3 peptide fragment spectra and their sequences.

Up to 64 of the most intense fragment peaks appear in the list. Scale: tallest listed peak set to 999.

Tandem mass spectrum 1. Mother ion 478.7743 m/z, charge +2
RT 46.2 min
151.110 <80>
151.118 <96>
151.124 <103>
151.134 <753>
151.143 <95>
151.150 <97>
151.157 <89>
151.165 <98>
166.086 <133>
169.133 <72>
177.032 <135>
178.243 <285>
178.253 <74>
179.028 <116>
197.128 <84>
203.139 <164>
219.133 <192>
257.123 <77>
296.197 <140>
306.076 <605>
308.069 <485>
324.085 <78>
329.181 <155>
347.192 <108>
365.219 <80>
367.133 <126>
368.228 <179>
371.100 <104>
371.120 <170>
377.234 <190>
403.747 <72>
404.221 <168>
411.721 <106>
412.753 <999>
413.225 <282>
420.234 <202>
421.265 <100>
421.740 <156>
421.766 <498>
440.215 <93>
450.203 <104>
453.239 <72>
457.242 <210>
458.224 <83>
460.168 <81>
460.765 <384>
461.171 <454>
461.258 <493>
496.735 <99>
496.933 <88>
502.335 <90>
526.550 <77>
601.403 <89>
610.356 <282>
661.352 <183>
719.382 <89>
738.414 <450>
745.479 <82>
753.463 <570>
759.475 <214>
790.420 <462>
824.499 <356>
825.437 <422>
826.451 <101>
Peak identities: 219.133 y2 +SL; 347.192 y3 +Q; 661.352 y6 +SVQ; 197.128 b2 +VP; 296.197 b3 +V; 610.356 b6 +SVQ; 738.414 b7 +Q; 329.181 y3-H2O; 457.242 y4-H2O; 458.224 y4-NH3; 365.219 b4-H2O; 169.133 a2
Rank 1: VPVSVQQSL, 99%
Explained intensity: 15%
Backbone bonds with an ion: 4 of 8
Protein match: Programmed cell death 6-interacting protein (PDCD6IP, Q8WUM4)

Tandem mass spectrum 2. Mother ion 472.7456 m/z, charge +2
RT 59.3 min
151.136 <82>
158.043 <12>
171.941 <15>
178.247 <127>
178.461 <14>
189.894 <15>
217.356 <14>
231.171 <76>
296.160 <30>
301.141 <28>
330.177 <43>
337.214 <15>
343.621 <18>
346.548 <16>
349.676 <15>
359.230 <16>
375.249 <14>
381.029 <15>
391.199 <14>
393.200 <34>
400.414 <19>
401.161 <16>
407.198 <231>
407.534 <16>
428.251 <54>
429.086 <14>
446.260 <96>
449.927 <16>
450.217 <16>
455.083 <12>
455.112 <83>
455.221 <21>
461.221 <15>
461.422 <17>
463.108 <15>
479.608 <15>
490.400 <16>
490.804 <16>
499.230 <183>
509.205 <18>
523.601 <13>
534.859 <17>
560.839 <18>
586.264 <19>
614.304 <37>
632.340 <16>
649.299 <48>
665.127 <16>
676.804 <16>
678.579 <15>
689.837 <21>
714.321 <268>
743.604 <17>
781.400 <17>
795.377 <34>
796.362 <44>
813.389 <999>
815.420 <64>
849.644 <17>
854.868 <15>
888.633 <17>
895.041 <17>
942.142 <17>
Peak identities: 231.171 y2 +VL; 359.230 y3 +Q; 446.260 y4 +S; 632.340 y5 +W; 499.230 b5; 586.264 b6 +S; 714.321 b7 +Q; 813.389 b8 +V; 428.251 y4-H2O; 795.377 b8-H2O; 796.362 b8-NH3
Rank 1: APGSWSQVL, 99%
Explained intensity: 55%
Backbone bonds with an ion: 5 of 8
Protein match: tRNA (cytidine(32)/guanosine(34)-2'-O)-methyltransferase (FTSJ1, Q9UET6)

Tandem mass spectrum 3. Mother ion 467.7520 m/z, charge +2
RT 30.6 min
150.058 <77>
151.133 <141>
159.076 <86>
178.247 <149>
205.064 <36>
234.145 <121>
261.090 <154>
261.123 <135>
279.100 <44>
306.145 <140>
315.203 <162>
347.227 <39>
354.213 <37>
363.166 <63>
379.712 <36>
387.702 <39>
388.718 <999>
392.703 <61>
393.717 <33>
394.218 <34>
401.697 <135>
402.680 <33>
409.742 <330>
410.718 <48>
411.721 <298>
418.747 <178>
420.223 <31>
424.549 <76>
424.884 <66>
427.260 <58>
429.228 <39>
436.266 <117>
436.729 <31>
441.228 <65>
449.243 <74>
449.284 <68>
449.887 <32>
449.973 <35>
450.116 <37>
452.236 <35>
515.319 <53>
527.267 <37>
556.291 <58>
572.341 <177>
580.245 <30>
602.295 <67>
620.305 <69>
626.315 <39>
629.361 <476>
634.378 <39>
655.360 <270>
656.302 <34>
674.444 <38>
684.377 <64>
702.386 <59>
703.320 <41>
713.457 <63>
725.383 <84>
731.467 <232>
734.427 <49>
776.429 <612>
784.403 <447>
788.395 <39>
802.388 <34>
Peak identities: 315.203 y3 +PAK; 515.319 y5 +SL; 572.341 y6 +G; 629.361 y7 +G; 776.429 y8 +F; 388.718 y8(2+); 159.076 b2 +SA; 306.145 b3 +F; 363.166 b4 +G; 620.305 b7 +GSL; 788.395 b9 +PA; 379.712 y8-H2O(2+); 602.295 b7-H2O
Rank 1: SAFGGSLPAK, 95%
Explained intensity: 40%
Backbone bonds with an ion: 6 of 9
Protein match: HAUS augmin-like complex subunit 6 (HAUS6, Q7Z4H7)

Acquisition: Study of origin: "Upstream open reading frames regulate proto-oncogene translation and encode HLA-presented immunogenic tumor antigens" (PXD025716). The sample was sourced from Homo sapiens. The peptides under study were measured in the absence of a protease digestion step. Dissociation method: CID.